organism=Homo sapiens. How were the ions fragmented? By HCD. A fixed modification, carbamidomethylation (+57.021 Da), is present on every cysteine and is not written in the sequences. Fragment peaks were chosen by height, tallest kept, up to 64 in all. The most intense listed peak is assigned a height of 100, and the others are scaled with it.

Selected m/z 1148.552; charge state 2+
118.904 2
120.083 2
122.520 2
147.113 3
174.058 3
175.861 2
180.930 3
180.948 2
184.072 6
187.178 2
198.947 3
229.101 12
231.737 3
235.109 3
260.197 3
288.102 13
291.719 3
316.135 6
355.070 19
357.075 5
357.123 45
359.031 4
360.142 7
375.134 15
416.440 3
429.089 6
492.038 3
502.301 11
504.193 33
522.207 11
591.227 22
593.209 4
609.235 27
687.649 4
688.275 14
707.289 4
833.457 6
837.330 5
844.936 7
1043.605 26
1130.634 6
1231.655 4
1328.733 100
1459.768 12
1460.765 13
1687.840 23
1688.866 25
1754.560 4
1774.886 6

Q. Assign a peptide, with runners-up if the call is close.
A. (ac)-MNSFSPMMPTSPLSMINQIK, probability 99%

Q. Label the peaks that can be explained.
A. 147.113 y1 | 260.197 y2 | 502.301 y4 | 833.457 y7 | 1043.605 y9 | 1130.634 y10 | 1231.655 y11 | 1328.733 y12 | 1459.768 y13 | 1687.840 y15 | 1774.886 y16 | 174.058 b1 | 288.102 b2 | 375.134 b3 | 522.207 b4 | 609.235 b5 | 837.330 b7 | 357.123 b3-H2O | 504.193 b4-H2O | 591.227 b5-H2O | 688.275 b6-H2O | 229.101 internal PM | 235.109 internal SF | 316.135 internal SPM | 360.142 internal PMM | 120.083 F immonium | 1460.765 y13 iso1